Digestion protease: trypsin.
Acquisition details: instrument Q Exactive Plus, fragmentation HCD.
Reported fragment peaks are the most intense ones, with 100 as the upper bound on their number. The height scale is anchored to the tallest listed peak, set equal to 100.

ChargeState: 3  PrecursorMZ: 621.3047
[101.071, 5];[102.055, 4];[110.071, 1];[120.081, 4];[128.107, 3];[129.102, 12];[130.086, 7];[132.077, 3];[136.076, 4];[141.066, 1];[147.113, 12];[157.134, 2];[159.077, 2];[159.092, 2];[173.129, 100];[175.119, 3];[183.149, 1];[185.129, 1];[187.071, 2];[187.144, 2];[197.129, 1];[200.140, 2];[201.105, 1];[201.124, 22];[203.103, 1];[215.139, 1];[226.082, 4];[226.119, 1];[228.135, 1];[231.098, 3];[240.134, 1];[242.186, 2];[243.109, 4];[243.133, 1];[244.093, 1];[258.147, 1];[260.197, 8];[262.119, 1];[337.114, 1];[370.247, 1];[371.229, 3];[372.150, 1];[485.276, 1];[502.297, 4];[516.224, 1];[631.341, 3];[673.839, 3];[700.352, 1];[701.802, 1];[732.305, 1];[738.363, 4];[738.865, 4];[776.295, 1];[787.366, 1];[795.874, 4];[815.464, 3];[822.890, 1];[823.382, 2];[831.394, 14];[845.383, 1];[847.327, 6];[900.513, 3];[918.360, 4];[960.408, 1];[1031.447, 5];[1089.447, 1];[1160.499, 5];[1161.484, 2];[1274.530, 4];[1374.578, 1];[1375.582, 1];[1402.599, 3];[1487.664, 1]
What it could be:
1. SLADEERMDALENQLK - 0.99
PTMs: none
Theoretical neutral mass: 1860.8887 Da
Explained intensity: 74%
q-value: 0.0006
Source protein: Tropomyosin (R4J9C9)
Protein positions: 134-149
Measured neutral mass: 1860.892 Da
Peak identities: 147.11 [y(1)], 260.20 [y(2)], 502.30 [y(4)], 631.34 [y(5)], 815.46 [y(7)], 673.84 [y(11)²⁺], 738.36 [y(12)²⁺], 795.87 [y(13)²⁺], 831.39 [y(14)²⁺], 201.12 [b(2)], 129.10 [y(1)-H2O], 130.09 [y(1)-NH3], 242.19 [y(2)-H2O], 370.25 [y(3)-H2O], 371.23 [y(3)-NH3], 485.28 [y(4)-NH3], 787.37 [y(13)-NH3²⁺], 822.89 [y(14)-NH3²⁺], 173.13 [a(2)], 157.13 [int(LA-CO)], 159.08 [int(AD-CO)], 185.13 [int(LA)], 187.07 [int(AD)], 215.14 [int(LE-CO)], 226.08 [int(EN-H2O)], 243.11 [int(NQ)], 243.13 [int(LE)], 244.09 [int(EN)], 372.15 [int(ENQ)], 101.07 [immonium Q], 102.06 [immonium E], 738.87 [y(12)²⁺+i]